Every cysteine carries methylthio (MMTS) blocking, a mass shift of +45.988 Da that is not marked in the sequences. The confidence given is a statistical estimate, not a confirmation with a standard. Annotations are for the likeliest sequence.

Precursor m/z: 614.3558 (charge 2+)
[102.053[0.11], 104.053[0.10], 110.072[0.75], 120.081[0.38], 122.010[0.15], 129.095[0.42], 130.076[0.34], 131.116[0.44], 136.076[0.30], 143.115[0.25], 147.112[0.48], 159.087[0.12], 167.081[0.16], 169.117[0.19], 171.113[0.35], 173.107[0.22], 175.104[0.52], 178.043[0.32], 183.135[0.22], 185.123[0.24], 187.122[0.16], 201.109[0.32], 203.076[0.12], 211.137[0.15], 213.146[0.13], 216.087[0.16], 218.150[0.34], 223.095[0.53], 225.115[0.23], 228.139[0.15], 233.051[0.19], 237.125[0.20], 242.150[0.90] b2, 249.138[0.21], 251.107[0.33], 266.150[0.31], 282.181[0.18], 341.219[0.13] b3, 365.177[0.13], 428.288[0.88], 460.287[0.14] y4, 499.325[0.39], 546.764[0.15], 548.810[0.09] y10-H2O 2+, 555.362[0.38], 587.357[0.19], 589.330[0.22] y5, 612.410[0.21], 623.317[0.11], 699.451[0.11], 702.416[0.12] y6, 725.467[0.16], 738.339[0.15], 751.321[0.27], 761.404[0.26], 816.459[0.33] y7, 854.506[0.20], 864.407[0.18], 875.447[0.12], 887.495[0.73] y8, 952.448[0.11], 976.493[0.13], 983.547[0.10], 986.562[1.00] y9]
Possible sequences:
1. LQVANLETALR, firm, 99%
Modifications: none | Mass error: -1.0 ppm | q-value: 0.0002 | Source protein: NF-kappa-B essential modulator (IKBKG, A0A8V0WZH6) | Protein's organism: Gallus gallus | Stretches of unproven order: L1-Q2, T8-R11

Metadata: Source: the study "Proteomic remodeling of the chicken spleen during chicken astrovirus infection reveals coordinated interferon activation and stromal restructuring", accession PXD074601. The sample derives from Gallus gallus. The sample: strain: specific-pathogen-free White Leghorn; material: spleen; time: 4 days post-infection. The proteins underwent trypsin digestion. Instrument for these spectra: Q Exactive.